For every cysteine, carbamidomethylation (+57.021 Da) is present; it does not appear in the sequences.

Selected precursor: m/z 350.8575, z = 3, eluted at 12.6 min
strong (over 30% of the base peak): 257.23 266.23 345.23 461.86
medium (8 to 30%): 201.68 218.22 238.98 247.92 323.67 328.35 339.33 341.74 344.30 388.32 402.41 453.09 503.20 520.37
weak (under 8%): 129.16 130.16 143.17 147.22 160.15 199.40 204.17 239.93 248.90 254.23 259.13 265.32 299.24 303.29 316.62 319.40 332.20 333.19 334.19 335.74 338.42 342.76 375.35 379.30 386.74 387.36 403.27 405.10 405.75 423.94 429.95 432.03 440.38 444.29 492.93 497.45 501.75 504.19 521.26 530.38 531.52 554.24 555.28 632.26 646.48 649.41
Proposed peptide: KFEDEVRK
Confidence: firm
Alternatives: none close
PTMs: none
Formula: C46H75N13O15
Monoisotopic mass: 1049.5506 Da
Mass error: +0.1 ppm
Explained intensity: 57%
Bonds covered: 7 of 7
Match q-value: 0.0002
Taxon: Staphylococcus aureus
Measured neutral mass: 1049.551 Da
Residues the ladder does not order: none
Assignments: 147.22 (y1+), 303.29 (y2+), 402.41 (y3+), 201.68 (y3++), 266.23 (y4++), 646.48 (y5+), 323.67 (y5++), 388.32 (y6++), 461.86 (y7++), 405.10 (b3+), 520.37 (b4+), 649.41 (b5+), 257.23 (y4-H2O++), 345.23 (parent-H2O+++), 403.27 (y3+ M+1), 521.26 (b4+ M+1)

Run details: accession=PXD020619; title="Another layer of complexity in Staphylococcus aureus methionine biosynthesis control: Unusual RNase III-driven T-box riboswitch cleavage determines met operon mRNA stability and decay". The sample under study is from Staphylococcus aureus subsp. aureus str. Newman. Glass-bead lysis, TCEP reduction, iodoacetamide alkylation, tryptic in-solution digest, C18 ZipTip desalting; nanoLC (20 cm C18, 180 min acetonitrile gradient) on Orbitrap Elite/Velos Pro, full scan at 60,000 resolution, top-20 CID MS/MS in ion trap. Experimental condition: strain: Newman; material: cells; medium: chemically defined medium without methionine; treatment: methionine addition after methionine deprivation; dose: 10 mM methionine; time: 60 min after methionine addition; method: Orbitrap Elite, label-free. Digested with trypsin. The method of fragmentation was CID. MS2 resolution: low (0.5 m/z tolerance).